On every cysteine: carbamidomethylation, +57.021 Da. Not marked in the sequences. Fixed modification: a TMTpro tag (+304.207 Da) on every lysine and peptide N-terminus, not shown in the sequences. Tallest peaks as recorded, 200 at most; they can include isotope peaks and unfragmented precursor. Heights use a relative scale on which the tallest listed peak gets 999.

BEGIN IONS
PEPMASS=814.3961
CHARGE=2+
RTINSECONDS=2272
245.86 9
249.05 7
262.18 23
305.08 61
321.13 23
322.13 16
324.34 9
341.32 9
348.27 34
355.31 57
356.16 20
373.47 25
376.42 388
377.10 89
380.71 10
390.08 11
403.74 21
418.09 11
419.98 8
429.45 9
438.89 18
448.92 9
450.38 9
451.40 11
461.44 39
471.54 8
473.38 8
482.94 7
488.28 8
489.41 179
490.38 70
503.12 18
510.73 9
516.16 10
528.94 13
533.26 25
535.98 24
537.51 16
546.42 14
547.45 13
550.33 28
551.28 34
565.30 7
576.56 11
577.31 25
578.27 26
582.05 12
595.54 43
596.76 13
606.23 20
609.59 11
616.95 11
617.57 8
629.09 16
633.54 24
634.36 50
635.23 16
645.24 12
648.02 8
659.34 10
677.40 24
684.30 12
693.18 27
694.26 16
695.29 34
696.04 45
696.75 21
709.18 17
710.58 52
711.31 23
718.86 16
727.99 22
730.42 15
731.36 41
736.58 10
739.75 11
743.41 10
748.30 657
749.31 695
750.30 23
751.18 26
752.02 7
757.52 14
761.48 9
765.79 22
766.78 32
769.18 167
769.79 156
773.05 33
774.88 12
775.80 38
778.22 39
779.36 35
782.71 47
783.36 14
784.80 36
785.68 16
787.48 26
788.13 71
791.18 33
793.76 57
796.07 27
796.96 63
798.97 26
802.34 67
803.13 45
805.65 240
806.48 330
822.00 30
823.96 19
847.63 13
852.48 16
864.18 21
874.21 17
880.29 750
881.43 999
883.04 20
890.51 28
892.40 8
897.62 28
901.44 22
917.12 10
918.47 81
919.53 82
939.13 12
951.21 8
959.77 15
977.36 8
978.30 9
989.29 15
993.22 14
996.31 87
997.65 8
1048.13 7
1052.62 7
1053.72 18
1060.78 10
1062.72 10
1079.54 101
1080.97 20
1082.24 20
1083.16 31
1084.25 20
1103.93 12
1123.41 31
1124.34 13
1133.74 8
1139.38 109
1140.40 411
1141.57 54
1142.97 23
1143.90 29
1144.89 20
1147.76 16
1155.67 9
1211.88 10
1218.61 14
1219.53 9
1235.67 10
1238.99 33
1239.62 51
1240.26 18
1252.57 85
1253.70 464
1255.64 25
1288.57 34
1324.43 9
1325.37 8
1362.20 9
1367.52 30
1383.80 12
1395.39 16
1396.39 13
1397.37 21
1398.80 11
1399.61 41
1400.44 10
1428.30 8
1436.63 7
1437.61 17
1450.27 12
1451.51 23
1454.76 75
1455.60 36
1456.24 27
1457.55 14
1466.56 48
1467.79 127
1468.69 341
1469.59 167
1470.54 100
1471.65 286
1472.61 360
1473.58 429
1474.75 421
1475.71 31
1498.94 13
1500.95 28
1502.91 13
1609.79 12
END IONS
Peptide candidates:
- AIGSDGLCCQSR 99%
PTMs: only the fixed ones; Chemical formula: C58[13C]7H111N19[15N]2O23S2; Monoisotopic mass: 1626.7779 Da; Share of listed intensity explained: 21%; Bonds covered: 7 of 11; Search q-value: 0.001; Observed mass: 1626.778 Da; Specificity: one end was not made by the enzyme
Interpreted peaks: 880.29 (y(7)) | 748.30 (b(5)) | 376.42 (b(1)) | 489.41 (b(2)) | 1139.38 (y(10)) | 1252.57 (y(11)) | 918.47 (b(7)) | 490.38 (b(2) iso1) | 461.44 (a(2)) | 348.27 (a(1)) | 550.33 (y(4)) | 693.18 (y(5)-NH3) | 787.48 (b(6)-H2O) | 633.54 (b(4)) | 262.18 (y(2)) | 694.26 (y(5)-NH3 iso1)

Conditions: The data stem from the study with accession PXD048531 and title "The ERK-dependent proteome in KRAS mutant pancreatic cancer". Sample from Homo sapiens. Recorded for this sample: material: cultured cells; health: pancreatic ductal adenocarcinoma (KRAS mutant); extract: total peptides (global proteome); multiplexed conditions: SCH772984 1 uM vs vehicle (DMSO), 1 h and 24 h; fraction: 16. Cleaved with trypsin. Spectra were acquired by CID fragmentation; the instrument was Orbitrap Fusion Lumos. MS2 resolution: low (0.5 m/z tolerance).